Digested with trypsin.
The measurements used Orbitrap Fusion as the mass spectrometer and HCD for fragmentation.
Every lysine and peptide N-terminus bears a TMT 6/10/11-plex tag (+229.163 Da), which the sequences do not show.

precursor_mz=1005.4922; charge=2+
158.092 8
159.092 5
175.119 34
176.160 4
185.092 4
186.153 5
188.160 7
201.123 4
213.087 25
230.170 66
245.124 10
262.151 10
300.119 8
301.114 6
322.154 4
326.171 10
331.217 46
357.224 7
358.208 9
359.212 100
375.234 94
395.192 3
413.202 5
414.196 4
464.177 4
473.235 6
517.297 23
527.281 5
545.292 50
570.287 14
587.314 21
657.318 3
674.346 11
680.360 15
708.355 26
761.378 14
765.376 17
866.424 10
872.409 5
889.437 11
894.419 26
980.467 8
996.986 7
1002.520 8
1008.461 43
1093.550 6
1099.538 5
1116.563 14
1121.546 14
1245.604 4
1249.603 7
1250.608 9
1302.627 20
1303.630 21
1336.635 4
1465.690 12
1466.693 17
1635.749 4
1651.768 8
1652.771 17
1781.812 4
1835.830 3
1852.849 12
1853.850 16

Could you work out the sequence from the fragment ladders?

Precursor at m/z 1005.4922 and 2+, hence neutral mass 2008.970 Da.

Series: y; read from: C-terminus; start: water plus a proton (19.018):
y1 175.119: +156.101 = R
y2 262.151: +87.032 = S
y3 375.234: +113.083 = L/I
y5 587.314: +212.080 = a gap, perhaps D + P
y6 674.346: +87.032 = S
y7 761.378: +87.032 = S
y8 889.437: +128.059 = Q
y9 1002.520: +113.083 = L/I
y10 1116.563: +114.043 = N
y11 1245.604: +129.041 = E
y12 1302.627: +57.023 = G
y13 1465.690: +163.063 = Y
y14 1651.768: +186.078 = W
From the last y ion to the whole peptide (MH+): 358.21 = E with the terminal +229.16

From a start of one proton (1.007), the b ions read from the N-terminal end:
b1 359.212: +358.205 = E with the terminal +229.16
b2 545.292: +186.080 = W
b3 708.355: +163.063 = Y
b4 765.376: +57.021 = G
b5 894.419: +129.043 = E
b6 1008.461: +114.042 = N
b7 1121.546: +113.085 = L/I
b8 1249.603: +128.057 = Q
b9 1336.635: +87.032 = S
b? 1635.749: +299.114 = residues left unassigned
From the final b ion to the whole peptide (MH+ minus water): 356.22 = residues left unassigned

These steps get as far as EWYGENLQSS{212.080}LSR, leaving the gaps open. L stands for leucine or isoleucine, which have the same mass.

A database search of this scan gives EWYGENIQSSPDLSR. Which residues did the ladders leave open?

212.080: PD, 212.080 by calculation
Peptide mass: 2008.969 Da (calculated).

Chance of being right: 99%
Ion assignments: 158.09 [y1-NH3+], 159.09 [imm W], 175.12 [y1+], 185.09 [int SP], 201.12 [int LS], 213.09 [int PD], 230.17 [cleaved tag], 245.12 [y2-NH3+], 262.15 [y2+], 300.12 [int SPD], 301.11 [int GEN], 326.17 [int PDL], 331.22 [a1+], 357.22 [y3-H2O+], 358.21 [y3-NH3+], 359.21 [b1+], 375.23 [y3+], 413.20 [int SPDL], 414.20 [int GENI], 464.18 [int YGEN], 473.24 [y4-NH3+], 517.30 [a2+], 527.28 [b2-H2O+], 545.29 [b2+], 570.29 [y5-NH3+], 587.31 [y5+], 657.32 [y6-NH3+], 674.35 [y6+], 680.36 [a3+], 708.36 [b3+], 761.38 [y7+], 765.38 [b4+], 866.42 [a5+], 872.41 [y8-NH3+], 889.44 [y8+], 894.42 [b5+], 980.47 [a6+], 996.99 [precursor-NH3++], 1002.52 [y9+], 1008.46 [b6+], 1093.55 [a7+], 1099.54 [y10-NH3+], 1116.56 [y10+], 1121.55 [b7+], 1245.60 [y11+], 1249.60 [b8+], 1250.61 [b8+ 13C], 1302.63 [y12+], 1303.63 [y12+ 13C], 1336.64 [b9+], 1465.69 [y13+], 1466.69 [y13+ 13C], 1635.75 [b12+], 1651.77 [y14+]